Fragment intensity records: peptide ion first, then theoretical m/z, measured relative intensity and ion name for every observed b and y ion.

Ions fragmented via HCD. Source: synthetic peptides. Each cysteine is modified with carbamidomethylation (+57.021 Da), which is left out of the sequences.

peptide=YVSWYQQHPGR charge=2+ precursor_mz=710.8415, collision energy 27
175.119 1683 = y1+
263.139 2444 = b2+
329.193 8423 = y3+
350.171 1511 = b3+
443.220 908 = y7++
466.252 3015 = y4+
536.250 2329 = b4+
536.260 2329 = y8++
579.776 10000 = y9++
594.311 2095 = y5+
629.310 1331 = y10++
722.369 3796 = y6+
885.433 5547 = y7+
955.431 610 = b7+
1071.512 1492 = y8+
1092.490 2040 = b8+
1158.544 7944 = y9+

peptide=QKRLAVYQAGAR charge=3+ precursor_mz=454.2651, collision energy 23
175.119 389 = y1+
187.611 208 = y4++
246.156 182 = y2+
251.640 882 = y5++
263.677 49 = b4++
299.195 184 = b5++
303.178 3984 = y3+
333.172 2986 = y6++
348.729 1508 = b6++
374.215 10000 = y4+
382.706 315 = y7++
413.262 155 = b3+
418.225 53 = y8++
430.261 3030 = b7++
494.290 1915 = b8++
502.273 6235 = y5+
526.346 84 = b4+
529.809 974 = b9++
552.817 720 = y10++
558.320 51 = b10++
593.838 99 = b11++
597.383 392 = b5+
616.865 341 = y11++
665.337 2864 = y6+
696.452 1267 = b6+
764.405 260 = y7+
859.515 471 = b7+
987.573 65 = b8+

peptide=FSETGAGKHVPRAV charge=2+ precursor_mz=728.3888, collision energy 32
235.108 1115 = b2+
442.277 10000 = y4+
465.198 482 = b4+
467.783 380 = y9++
496.293 1694 = y10++
522.219 383 = b5+
541.346 3264 = y5+
546.817 4146 = y11++
593.257 418 = b6+
611.339 2413 = y12++
634.331 445 = b12++
654.855 3816 = y13++
669.849 404 = b13++
678.405 5669 = y6+
778.373 509 = b8+
806.500 1219 = y7+
863.521 3623 = y8+
915.432 471 = b9+
934.558 1481 = y9+
991.580 3394 = y10+
1014.500 3264 = b10+
1092.627 2084 = y11+
1221.670 723 = y12+

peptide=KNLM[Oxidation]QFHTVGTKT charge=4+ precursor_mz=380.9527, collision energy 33
120.066 7723 = y1+
243.145 1914 = b2+
248.160 3487 = y2+
252.136 587 = b4++
297.496 588 = y8+++
349.208 904 = y3+
356.229 10000 = b3+
372.206 1833 = y7++
406.230 5278 = y4+
445.740 1202 = y8++
505.298 1767 = y5+
606.346 1521 = y6+
743.405 624 = y7+

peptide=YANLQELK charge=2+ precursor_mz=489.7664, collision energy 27
147.113 3606 = y1+
235.108 5044 = b2+
260.197 1415 = y2+
349.151 1697 = b3+
389.239 675 = y3+
517.298 1869 = y4+
630.382 1609 = y5+
744.425 10000 = y6+
815.462 4668 = y7+

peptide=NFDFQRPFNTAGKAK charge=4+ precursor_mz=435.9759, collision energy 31
147.113 1748 = y1+
202.137 222 = y4++
218.150 2969 = y2+
237.655 569 = y5++
262.119 1232 = b2+
288.179 335 = y6++
311.843 401 = y9+++
345.201 299 = y7++
346.245 488 = y3+
363.877 544 = y10+++
377.146 419 = b3+
403.266 10000 = y4+
406.563 619 = y11+++
453.217 345 = b7++
455.586 1797 = y12+++
467.261 1599 = y9++
474.303 5303 = y5+
493.928 304 = y13+++
526.751 203 = b8++
542.951 285 = y14+++
545.312 3186 = y10++
575.351 2683 = y6+
609.341 6001 = y11++
682.875 3123 = y12++
689.394 1445 = y7+
740.389 2058 = y13++
836.462 589 = y8+
905.426 773 = b7+
933.515 531 = y9+

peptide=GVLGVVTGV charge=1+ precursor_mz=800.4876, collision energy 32
118.086 141 = y1+
157.097 817 = b2+
175.108 498 = y2+
270.181 4167 = b3+
276.155 2372 = y3+
327.203 9136 = b4+
375.224 1393 = y4+
426.271 10000 = b5+
474.292 150 = y5+
525.340 1948 = b6+
531.314 196 = y6+
626.387 1182 = b7+
644.398 366 = y7+
683.409 372 = b8+

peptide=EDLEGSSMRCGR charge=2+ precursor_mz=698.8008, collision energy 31
175.119 972 = y1+
245.077 1155 = b2+
358.161 573 = b3+
392.171 317 = y3+
455.703 2837 = y8++
520.224 349 = y9++
576.766 10000 = y10++
634.280 1794 = y11++
910.398 443 = y8+
1222.483 406 = b11+

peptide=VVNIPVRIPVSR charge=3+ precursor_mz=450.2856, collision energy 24
175.119 57 = y1+
199.144 865 = b2+
313.187 551 = b3+
364.232 29 = y6++
413.767 28 = y7++
426.271 82 = b4+
458.272 116 = y4+
462.293 2432 = y8++
518.835 637 = y9++
575.856 10000 = y10++
625.391 2288 = y11++